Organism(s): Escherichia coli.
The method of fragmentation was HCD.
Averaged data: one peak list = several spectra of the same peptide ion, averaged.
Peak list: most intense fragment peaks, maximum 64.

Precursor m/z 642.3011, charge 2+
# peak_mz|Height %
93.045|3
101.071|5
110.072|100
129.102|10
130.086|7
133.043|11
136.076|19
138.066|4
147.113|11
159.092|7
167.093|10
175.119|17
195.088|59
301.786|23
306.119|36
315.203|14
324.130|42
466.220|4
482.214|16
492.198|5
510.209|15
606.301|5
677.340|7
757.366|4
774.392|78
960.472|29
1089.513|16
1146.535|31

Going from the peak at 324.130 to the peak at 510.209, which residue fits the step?
The difference is 186.079, which corresponds to tryptophan (W), residue mass 186.079.

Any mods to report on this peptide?
Yes, it carries carbamidomethylation on C9.

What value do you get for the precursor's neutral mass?
It is 1282.588 Da, since (m/z − 1.00728) × 2 gives that value.

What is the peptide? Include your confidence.
HGEWPAGTC[Carbamidomethyl]IR
How sure: firm, 99%
Could also be: nothing close

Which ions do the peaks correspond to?
- 110.072: imm(H)
- 774.392: y7
- 195.088: b2
- 324.130: b3
- 306.119: b3-H2O
- 1146.535: y10
- 960.472: y8
- 175.119: y1
- 1089.513: y9
- 482.214: a4
- 510.209: b4
- 133.043: imm(C(cam))
- 167.093: a2
- 159.092: imm(W)
- 677.340: y6
- 606.301: y5
- 492.198: b4-H2O
- 757.366: y7-NH3

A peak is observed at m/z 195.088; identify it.
At m/z 195.088: b2, corresponding to the first 2 residues (HG), charge 1+.

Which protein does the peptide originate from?
Molybdopterin molybdenumtransferase (moeA, P12281), residues 87 to 97.